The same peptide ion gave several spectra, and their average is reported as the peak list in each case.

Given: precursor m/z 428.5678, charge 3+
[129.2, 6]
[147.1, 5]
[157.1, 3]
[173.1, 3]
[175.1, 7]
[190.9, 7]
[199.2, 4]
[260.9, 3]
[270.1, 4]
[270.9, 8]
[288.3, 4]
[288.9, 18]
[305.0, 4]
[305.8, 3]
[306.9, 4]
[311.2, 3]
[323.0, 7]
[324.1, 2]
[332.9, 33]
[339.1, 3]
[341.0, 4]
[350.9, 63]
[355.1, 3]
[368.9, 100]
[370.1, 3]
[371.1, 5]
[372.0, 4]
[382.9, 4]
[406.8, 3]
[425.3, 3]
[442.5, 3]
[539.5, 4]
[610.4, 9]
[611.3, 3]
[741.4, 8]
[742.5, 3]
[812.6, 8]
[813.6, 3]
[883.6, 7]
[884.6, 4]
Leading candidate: SSLIAAMANHLR, 99%
Modified residues: none
Elemental formula: C54H94N18O16S
Calculated monoisotopic mass: 1282.6816 Da
Explained intensity: 22%
Backbone bonds with an ion: 7 of 11
Order not shown by the fragments: S1-L3, H10-R12
Explained peaks:
[129.2, 6] [?]
[147.1, 5] [a2]
[157.1, 3] [?]
[173.1, 3] [?]
[175.1, 7] [?]
[190.9, 7] [?]
[199.2, 4] [?]
[260.9, 3] [?]
[270.1, 4] [?]
[270.9, 8] [?]
[288.3, 4] [?]
[288.9, 18] [?]
[305.0, 4] [?]
[305.8, 3] [?]
[306.9, 4] [?]
[311.2, 3] [?]
[323.0, 7] [?]
[324.1, 2] [?]
[332.9, 33] [y9+++]
[339.1, 3] [?]
[341.0, 4] [?]
[350.9, 63] [?]
[355.1, 3] [?]
[368.9, 100] [?]
[370.1, 3] [?]
[371.1, 5] [?]
[372.0, 4] [?]
[382.9, 4] [?]
[406.8, 3] [y7++]
[425.3, 3] [y3]
[442.5, 3] [?]
[539.5, 4] [y4]
[610.4, 9] [y5]
[611.3, 3] [y5 M+1]
[741.4, 8] [y6]
[742.5, 3] [y6 M+1]
[812.6, 8] [?]
[813.6, 3] [?]
[883.6, 7] [y8]
[884.6, 4] [y8 M+1]

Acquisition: The sample under study is from Zea mays. Tandem mass spectra were obtained by HCD. Fragment m/z values are accurate only to about 0.5.